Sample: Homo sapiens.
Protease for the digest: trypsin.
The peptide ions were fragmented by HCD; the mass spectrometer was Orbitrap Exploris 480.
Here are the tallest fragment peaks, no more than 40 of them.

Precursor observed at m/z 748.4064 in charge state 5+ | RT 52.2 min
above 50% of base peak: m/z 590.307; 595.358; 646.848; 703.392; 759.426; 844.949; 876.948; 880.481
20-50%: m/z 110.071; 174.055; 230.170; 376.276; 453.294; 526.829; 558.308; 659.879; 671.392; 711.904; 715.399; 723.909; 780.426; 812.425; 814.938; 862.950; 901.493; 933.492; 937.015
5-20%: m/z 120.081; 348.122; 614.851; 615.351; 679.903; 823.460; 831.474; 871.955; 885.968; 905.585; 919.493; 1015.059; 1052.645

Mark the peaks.
376.276  y_1 +K(+229.16)
905.585  y_4 +GK(+229.16)D
453.294  y_4(2+)
1052.645  y_5 +F
526.829  y_5(2+)
595.358  y_6(2+) +H
659.879  y_7(2+) +E
723.909  y_8(2+) +Q
759.426  y_9(2+) +A
823.460  y_10(2+) +Q
880.481  y_11(2+) +N
937.015  y_12(2+) +L
590.307  b_7(2+)
646.848  b_8(2+) +L
703.392  b_9(2+) +I
812.425  b_10(2+) +W(+31.99)
876.948  b_11(2+) +E
933.492  b_12(2+) +L
715.399  y_8-17(2+)
814.938  y_10-17(2+)
110.071  imm. H
120.081  imm. F
230.170  tag ion

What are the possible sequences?
1. (+229.16)-SM(+15.99)GGK(+229.16)EDLIW(+31.99)ELLNQAQEHFGK(+229.16)DK(+229.16) (0.90)

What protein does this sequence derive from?
Serotransferrin (TF, P02787), residues 274 to 297.

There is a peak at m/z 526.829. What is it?
Peak at m/z 526.829, assigned y_5(2+): the last 5 residues (FGKDK), charge 2+.

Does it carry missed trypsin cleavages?
Uncut after K5 and K22; total 2.